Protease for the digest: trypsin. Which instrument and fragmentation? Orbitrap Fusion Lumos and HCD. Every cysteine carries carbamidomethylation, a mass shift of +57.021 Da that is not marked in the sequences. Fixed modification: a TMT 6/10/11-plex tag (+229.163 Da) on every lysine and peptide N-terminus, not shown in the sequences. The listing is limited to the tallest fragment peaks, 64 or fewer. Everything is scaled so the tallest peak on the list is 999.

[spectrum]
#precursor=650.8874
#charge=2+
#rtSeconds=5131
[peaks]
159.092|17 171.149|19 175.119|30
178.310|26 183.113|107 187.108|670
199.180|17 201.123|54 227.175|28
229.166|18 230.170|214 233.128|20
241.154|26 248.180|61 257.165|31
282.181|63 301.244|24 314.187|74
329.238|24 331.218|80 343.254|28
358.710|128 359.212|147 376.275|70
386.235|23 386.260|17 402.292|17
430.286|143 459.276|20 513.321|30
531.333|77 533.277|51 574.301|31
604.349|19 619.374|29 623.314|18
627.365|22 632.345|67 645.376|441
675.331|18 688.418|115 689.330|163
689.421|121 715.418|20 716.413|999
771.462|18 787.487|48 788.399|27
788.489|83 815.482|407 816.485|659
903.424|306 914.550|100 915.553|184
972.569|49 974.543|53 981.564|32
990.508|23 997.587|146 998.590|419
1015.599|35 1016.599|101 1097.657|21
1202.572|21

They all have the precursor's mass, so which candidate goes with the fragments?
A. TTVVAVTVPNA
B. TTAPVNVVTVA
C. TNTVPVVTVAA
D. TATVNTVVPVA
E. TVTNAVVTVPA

Candidate E: TVTNAVVTVPA. Count the b and y ions that match: 3 for A, 1 for B, 2 for C, 3 for D and 9 for E.

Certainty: 0.99
Fragment annotation: 187.108 is y2 +PA | 331.218 is b1 +T | 430.286 is b2 +V | 531.333 is b3 +T | 645.376 is b4 +N | 716.413 is b5 +A | 815.482 is b6 +V | 914.550 is b7 +V | 1015.599 is b8 +T | 513.321 is b3-H2O | 627.365 is b4-H2O | 997.587 is b8-H2O | 402.292 is a2 | 688.418 is a5 | 787.487 is a6 | 183.113 is internal VT-H2O | 201.123 is internal VT | 230.170 is tag ion